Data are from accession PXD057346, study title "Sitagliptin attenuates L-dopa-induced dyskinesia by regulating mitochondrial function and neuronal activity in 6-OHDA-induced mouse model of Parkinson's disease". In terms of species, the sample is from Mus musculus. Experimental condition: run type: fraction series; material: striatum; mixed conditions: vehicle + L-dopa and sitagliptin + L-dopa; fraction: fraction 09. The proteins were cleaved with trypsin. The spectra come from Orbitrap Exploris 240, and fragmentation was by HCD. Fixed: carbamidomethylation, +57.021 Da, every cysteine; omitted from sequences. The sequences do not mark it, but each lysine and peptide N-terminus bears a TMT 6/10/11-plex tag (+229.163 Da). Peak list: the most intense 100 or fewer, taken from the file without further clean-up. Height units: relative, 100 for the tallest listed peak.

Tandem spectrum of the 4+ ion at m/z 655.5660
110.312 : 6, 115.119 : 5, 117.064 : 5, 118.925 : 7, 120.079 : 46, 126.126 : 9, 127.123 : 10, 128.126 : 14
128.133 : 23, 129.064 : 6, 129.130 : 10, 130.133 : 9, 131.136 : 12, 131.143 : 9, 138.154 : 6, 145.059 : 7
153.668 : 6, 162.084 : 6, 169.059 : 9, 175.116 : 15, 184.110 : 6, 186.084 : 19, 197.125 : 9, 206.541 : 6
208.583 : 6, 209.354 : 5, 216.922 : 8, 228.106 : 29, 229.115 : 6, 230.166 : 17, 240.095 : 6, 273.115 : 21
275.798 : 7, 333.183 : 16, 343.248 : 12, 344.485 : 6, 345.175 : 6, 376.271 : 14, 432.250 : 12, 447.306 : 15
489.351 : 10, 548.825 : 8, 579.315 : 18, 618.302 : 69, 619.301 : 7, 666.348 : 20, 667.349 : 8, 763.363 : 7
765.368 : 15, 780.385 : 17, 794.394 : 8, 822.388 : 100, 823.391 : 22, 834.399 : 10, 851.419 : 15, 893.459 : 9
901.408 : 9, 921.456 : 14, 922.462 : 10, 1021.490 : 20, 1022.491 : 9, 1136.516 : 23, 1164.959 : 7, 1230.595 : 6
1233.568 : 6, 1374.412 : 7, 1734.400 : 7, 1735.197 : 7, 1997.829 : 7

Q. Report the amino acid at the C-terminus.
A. Arginine, R.

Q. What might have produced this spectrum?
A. LCDFGVSGQLIDSM[Oxidation]ANSFVGTR [99%]

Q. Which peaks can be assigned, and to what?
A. y1 175.116, y3 333.183, y4 432.250, y5 579.315, y6 666.348, y7 780.385, y8 851.419, b1 343.248, b3 618.302, b4 765.368, b5 822.388, b6 921.456, y7-17 763.363, y8-17 834.399, y10-64 1021.490, y11-64 1136.516, a5 794.394, a6 893.459, internal SG-28 117.064, internal SG 145.059, internal GQ 186.084, internal ID 229.115, internal SGQ 273.115, imm F 120.079, cleaved tag 230.166, reporter 126.126, reporter 127.123, reporter 128.126, reporter 128.133, reporter 129.130, reporter 130.133, reporter 131.136, reporter 131.143, b3 isotope 619.301, y6 isotope 667.349, b5 isotope 823.391, b6 isotope 922.462, y10-64 isotope 1022.491

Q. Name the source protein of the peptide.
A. Dual specificity mitogen-activated protein kinase kinase 1 (Map2k1, P31938), residues 206 to 227; it is shared, with other genes numbering 1.

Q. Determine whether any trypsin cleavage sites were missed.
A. Missed sites: 0.